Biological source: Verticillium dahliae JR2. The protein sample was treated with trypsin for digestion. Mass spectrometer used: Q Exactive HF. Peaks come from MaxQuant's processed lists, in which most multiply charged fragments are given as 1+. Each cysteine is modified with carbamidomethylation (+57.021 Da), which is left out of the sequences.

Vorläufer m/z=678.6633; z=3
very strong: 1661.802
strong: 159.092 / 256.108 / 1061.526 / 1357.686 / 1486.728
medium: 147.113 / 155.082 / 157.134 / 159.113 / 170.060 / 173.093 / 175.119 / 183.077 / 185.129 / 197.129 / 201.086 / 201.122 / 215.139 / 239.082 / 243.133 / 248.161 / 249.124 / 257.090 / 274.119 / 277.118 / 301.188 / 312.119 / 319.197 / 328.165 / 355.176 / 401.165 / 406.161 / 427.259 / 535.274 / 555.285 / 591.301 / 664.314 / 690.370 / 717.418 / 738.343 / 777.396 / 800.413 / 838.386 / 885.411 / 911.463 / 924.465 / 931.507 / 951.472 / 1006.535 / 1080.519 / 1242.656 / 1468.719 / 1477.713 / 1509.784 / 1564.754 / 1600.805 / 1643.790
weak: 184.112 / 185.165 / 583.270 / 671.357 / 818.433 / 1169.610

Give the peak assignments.
1661.802 (y15+); 256.108 (b2-H2O+); 1061.526 (y9+); 159.092 (imm W); 1564.754 (y14+); 924.465 (y8+); 777.396 (y7+); 355.176 (b3-H2O+); 274.119 (b2+); 197.129 (int VP); 1643.790 (y15-H2O+); 147.113 (y1+); 401.165 (int PSTD); 215.139 (int IE-CO); 664.314 (y6+); 1477.713 (y13+); 243.133 (int IE); 155.082 (int TA-H2O); 173.093 (int TA); 535.274 (y5+); 319.197 (y3+); 301.188 (y3-H2O+); 201.122 (y2-NH3+)

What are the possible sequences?
WSVPSTDSIHFIESETAK (prob. 99%)

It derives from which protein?
Zinc metalloprotease (VDGE_09960, A0A444RYJ4), residues 559 to 576 (other genes whose proteins hold it: 1).